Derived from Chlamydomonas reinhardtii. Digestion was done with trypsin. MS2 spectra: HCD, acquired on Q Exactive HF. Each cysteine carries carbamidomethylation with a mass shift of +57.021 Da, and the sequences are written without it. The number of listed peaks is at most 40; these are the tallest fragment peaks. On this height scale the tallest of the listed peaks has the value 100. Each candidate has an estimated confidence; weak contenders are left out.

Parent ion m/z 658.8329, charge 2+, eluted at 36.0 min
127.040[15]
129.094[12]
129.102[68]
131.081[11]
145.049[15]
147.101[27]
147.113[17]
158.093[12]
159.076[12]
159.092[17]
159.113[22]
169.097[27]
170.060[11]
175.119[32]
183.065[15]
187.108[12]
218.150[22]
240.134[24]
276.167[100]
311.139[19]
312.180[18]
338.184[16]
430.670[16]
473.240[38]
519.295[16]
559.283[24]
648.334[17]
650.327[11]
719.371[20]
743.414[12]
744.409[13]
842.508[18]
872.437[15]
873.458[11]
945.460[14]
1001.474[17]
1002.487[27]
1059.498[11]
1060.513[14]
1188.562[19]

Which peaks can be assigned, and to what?
147.11 -> y1 +K | 218.15 -> y2 +A | 519.30 -> y5 +AMV | 648.33 -> y6 +E | 719.37 -> y7 +A | 945.46 -> y9 +PE | 473.24 -> y9²⁺ | 1002.49 -> y10 +G | 1059.50 -> y11 +G | 187.11 -> b2 +VS | 129.10 -> y1-H2O | 169.10 -> b2-H2O | 240.13 -> b3-H2O | 159.11 -> a2 | 650.33 -> prec-NH3²⁺

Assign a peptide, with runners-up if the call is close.
VSAGGPEAEAMVAK
Certainty: 99%